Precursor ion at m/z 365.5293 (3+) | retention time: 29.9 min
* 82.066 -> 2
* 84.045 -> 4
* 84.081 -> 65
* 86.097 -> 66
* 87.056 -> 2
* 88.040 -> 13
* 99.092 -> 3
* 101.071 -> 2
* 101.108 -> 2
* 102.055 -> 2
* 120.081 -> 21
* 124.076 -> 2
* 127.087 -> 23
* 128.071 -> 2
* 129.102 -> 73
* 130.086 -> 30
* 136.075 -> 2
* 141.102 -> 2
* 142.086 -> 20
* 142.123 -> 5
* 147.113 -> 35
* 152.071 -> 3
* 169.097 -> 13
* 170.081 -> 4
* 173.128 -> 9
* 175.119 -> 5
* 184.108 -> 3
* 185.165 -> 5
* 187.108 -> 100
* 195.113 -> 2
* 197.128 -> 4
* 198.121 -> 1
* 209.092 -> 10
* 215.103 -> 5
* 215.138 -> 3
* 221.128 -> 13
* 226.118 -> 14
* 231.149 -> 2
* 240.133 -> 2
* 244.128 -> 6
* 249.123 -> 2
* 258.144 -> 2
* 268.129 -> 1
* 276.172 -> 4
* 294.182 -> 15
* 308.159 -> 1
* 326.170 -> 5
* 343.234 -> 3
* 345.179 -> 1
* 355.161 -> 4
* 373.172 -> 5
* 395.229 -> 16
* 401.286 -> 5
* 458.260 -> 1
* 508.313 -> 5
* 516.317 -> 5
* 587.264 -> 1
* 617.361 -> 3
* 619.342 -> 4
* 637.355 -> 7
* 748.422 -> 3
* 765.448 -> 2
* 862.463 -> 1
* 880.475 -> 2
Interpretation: DVDKEITFK
ID confidence: 0.99
Modifications: none
Chemical formula: C49H79N11O17
Precursor error: +0.5 ppm
Explained intensity: 76%
Bonds covered: 7 of 8
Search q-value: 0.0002
From protein: Aconitate hydratase (acnA, A0A0B6AKJ4)
Taxon: Priestia megaterium
Neutral mass: 1093.566 Da
Order taken from the database: D1-V2
Ions assigned: 147.113: y1 | 294.182: y2 | 395.229: y3 | 198.121: y3++ | 508.313: y4 | 637.355: y5 | 765.448: y6 | 880.475: y7 | 215.103: b2 | 587.264: b5 | 129.102: y1-H2O | 130.086: y1-NH3 | 276.172: y2-H2O | 619.342: y5-H2O | 748.422: y6-NH3 | 862.463: y7-H2O | 88.040: a1 | 187.108: a2 | 197.128: int IT-H2O | 215.138: int IT | 221.128: int TF-CO | 240.133: int KE-H2O | 244.128: int DK | 249.123: int TF | 258.144: int KE | 355.161: int DKE-H2O | 373.172: int DKE | 84.045: imm E-H2O | 84.081: imm K-NH3 | 86.097: imm L/I | 101.108: imm K | 102.055: imm E | 120.081: imm F

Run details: The sample derives from Priestia megaterium NBRC 15308 = ATCC 14581. Experimental condition: strain: NBRC 15308 (ATCC 14581). Protease for the digest: trypsin. Acquisition instrument: Q Exactive.